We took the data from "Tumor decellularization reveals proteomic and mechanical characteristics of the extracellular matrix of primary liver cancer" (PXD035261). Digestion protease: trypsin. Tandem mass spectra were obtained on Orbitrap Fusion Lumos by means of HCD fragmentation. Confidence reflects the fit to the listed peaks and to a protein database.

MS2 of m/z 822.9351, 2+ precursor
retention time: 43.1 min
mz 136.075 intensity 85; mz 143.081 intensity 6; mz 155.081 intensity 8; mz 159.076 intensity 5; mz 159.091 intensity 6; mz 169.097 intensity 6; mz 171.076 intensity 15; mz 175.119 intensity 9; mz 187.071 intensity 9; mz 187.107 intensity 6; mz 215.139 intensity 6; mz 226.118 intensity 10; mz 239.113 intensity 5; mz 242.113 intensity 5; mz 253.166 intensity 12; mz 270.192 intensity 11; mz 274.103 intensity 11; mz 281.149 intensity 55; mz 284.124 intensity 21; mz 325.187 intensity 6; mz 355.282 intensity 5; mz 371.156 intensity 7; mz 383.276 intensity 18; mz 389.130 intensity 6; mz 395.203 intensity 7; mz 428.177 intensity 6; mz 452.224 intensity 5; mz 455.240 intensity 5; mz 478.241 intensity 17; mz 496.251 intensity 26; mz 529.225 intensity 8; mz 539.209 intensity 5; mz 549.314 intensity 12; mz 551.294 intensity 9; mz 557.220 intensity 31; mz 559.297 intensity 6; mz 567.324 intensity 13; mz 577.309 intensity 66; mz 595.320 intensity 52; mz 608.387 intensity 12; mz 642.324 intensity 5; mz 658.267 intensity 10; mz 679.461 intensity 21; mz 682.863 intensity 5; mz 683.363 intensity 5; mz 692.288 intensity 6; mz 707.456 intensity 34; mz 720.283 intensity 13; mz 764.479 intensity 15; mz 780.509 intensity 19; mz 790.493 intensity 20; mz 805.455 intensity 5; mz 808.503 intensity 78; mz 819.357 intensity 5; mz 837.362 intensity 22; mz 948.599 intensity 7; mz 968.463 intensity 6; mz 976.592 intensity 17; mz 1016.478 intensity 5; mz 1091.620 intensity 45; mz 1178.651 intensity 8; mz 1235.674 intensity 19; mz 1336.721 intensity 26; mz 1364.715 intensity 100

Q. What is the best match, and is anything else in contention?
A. LRIPQVTPADSGEYV
ID confidence: very strong

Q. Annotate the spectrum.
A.
immonium Y 136.08
AD-CO internal 159.08
PA internal 169.10
AD internal 187.07
PQ internal 226.12
b(2)-NH3 253.17
b(2) 270.19
ADS internal 274.10
y(2) 281.15
PAD internal 284.12
PQV internal 325.19
a(3) 355.28
PADS internal 371.16
b(3) 383.28
DSGE internal 389.13
PADSG internal 428.18
PADSGE internal 557.22
b(5) 608.39
a(6) 679.46
b(13) 2+ 682.86
b(13) 2+ 13C 683.36
b(6) 707.46
a(7) 780.51
b(7)-H2O 790.49
b(7) 808.50
y(8)-H2O 819.36
y(8) 837.36
a(9) 948.60
b(9) 976.59
b(10) 1091.62
b(11) 1178.65
b(12) 1235.67
a(13) 1336.72
b(13) 1364.72

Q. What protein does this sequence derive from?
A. Basement membrane-specific heparan sulfate proteoglycan core protein (HSPG2, P98160), residues 2585 to 2599.